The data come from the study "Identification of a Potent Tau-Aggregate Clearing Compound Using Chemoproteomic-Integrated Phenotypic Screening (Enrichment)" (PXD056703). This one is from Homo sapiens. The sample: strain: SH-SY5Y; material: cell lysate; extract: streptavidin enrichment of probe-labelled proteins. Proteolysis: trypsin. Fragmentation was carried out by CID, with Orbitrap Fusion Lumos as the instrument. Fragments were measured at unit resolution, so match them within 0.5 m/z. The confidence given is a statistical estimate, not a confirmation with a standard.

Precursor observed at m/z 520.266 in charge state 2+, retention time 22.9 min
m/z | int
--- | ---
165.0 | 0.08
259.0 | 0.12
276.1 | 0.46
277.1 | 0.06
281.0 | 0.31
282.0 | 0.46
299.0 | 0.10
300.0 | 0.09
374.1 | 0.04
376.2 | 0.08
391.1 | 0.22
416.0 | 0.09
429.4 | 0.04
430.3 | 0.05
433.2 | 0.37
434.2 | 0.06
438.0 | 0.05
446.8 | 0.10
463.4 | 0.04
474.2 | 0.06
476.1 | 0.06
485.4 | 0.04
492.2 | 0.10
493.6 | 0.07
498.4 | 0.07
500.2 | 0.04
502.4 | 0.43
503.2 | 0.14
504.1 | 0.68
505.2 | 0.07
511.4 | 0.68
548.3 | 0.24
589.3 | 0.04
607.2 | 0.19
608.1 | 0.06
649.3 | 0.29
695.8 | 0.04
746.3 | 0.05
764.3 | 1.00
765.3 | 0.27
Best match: FQDTDGK[TMT6plex] (prob. 0.99)
Modifications: a TMT 6/10/11-plex tag on K7; Molecular formula: C42[13C]4H71N10[15N]O16; Share of listed intensity explained: 60%; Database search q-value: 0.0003; Protein's organism: Homo sapiens
Ions assigned: y5 (764.3); parent-H2O²⁺ (511.4); b2 (276.1); y2 (433.2); y4 (649.3); y5 M+1 (765.3); y3 (548.3); b3 (391.1); b5 (607.2); b2-NH3 (259.0); y6²⁺ (446.8); b4 (492.2); y1 (376.2); y2 M+1 (434.2); b4-H2O (474.2); b5 M+1 (608.1); y5-H2O (746.3); b3-NH3 (374.1); b5-H2O (589.3)